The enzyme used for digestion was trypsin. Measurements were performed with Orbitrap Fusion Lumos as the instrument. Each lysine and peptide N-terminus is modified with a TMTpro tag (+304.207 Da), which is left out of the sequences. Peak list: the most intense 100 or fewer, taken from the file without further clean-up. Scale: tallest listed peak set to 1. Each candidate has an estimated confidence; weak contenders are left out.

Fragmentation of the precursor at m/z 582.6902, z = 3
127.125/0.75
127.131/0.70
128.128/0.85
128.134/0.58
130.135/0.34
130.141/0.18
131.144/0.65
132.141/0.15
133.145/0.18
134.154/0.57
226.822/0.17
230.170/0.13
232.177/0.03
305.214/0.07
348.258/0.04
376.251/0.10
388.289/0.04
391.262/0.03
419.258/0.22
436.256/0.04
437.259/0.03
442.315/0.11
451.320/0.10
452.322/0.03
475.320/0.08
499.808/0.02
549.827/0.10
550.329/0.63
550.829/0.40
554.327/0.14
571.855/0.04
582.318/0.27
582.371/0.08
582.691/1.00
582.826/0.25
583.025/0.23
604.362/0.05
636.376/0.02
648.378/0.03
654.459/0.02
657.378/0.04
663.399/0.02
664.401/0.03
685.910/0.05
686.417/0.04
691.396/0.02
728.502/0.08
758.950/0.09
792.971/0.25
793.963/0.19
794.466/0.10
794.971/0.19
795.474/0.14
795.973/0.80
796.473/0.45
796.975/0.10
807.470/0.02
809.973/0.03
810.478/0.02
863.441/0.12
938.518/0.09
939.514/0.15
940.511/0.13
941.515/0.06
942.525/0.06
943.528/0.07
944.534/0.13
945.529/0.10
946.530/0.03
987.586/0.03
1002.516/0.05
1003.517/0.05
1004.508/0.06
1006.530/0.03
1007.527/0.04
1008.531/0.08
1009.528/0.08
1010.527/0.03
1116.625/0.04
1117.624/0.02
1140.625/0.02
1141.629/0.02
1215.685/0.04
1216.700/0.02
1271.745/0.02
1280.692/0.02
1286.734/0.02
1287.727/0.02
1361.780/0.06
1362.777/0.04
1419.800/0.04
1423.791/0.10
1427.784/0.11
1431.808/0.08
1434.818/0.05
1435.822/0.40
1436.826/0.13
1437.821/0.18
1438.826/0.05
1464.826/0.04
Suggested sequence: AVESGDKK (fairly high, 85%); anything else (very low, 15%)
Modifications: only the fixed ones; Precursor mass error: -1.0 ppm; Intensity explained: 47%; Bond coverage: 6 of 7; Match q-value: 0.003; Order not shown by the fragments: G5-D6
Peak assignments:
451.320	y1
442.315	y2^2
571.855	y5^2
1271.745	y6
636.376	y6^2
685.910	y7^2
376.251	b1
475.320	b2
604.362	b3
691.396	b4
863.441	b6
648.378	b7^2
348.258	a1
663.399	a4
582.691	precursor^3
305.214	whole tag
127.125	reporter
127.131	reporter
128.128	reporter
128.134	reporter
130.135	reporter
130.141	reporter
131.144	reporter
132.141	reporter
133.145	reporter
134.154	reporter
452.322	y1+i
583.025	precursor^3+i
686.417	y7^2+i